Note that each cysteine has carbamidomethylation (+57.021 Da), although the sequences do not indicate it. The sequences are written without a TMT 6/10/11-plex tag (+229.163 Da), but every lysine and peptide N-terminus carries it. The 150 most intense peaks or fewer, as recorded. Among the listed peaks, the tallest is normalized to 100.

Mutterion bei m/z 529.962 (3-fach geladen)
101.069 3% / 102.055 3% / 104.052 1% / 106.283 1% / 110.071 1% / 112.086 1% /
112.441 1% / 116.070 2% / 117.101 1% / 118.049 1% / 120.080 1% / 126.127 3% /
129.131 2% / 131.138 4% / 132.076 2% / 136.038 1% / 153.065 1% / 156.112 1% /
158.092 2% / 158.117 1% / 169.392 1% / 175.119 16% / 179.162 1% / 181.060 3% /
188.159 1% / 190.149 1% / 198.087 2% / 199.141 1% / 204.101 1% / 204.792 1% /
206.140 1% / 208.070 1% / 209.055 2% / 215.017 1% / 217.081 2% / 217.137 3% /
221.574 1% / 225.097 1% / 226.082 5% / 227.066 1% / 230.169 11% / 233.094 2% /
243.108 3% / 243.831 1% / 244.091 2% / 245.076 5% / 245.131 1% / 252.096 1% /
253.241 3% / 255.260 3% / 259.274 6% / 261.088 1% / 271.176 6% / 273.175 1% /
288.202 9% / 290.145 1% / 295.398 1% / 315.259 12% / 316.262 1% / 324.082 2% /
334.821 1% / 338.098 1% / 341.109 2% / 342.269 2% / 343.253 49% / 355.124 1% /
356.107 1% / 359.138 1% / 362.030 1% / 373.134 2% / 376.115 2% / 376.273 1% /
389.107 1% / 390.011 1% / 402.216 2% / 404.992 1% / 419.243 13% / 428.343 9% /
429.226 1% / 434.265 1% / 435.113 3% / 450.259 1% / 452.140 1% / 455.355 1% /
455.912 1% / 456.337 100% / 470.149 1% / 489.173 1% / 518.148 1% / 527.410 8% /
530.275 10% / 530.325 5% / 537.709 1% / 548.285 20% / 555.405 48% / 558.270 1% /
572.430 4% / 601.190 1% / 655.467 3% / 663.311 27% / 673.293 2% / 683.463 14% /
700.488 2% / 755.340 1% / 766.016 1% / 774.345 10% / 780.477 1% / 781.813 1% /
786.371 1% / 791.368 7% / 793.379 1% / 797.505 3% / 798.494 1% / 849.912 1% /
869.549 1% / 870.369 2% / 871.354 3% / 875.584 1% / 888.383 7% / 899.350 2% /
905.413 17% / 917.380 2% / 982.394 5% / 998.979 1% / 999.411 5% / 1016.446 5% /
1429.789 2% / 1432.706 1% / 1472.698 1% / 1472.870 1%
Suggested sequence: LLVQNQDEMLR
P(correct): 99%
Next best: -
PTMs: only the fixed ones
Elemental formula: C65[13C]4H119N18[15N]O21S
Intensity explained: 78%
Protein match: ADP/ATP translocase (MGAL_10B012675, A0A8B6GV47)
Position in protein: 33-43
Protein's organism: Mytilus galloprovincialis
Precursor neutral mass: 1586.864 Da
Order not fixed by the main ion series: none
Assignments: y1 175.119 | y2 288.202 | y3 419.243 | y4 548.285 | y5 663.311 | y6 791.368 | y7 905.413 | b1 343.253 | b2 456.337 | b3 555.405 | b4 683.463 | b5 797.505 | y1-NH3 158.092 | y2-NH3 271.176 | y3-NH3 402.216 | y4-H2O 530.275 | y6-NH3 774.345 | y7-NH3 888.383 | y8-NH3 1016.446 | b5-NH3 780.477 | a1 315.259 | a2 428.343 | a3 527.410 | a4 655.467 | int. DE-CO 217.081 | int. ML-CO 217.137 | int. DE-H2O 227.066 | int. EM-CO 233.094 | int. QN 243.108 | int. QD 244.091 | int. DE 245.076 | int. ML 245.131 | int. EM 261.088 | int. QDE-H2O 355.124 | int. QDE 373.134 | int. DEM 376.115 | immonium E 102.055 | immonium M 104.052 | immonium R-NH3 112.086 | whole tag 230.169 | tag reporter 126.127 | tag reporter 129.131 | tag reporter 131.138 | a1 isotope 316.262

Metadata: Material from Mytilus galloprovincialis was analysed. Sample conditions: run type: fraction series; material: gills; mixed conditions: control, solvent control (acetone) and TDCPP 10 µg/L at 7 and 28 days; extract: high pH reversed-phase peptide fraction; fraction: fraction 4. The protein sample was treated with trypsin for digestion. Data acquired on LTQ Orbitrap Elite.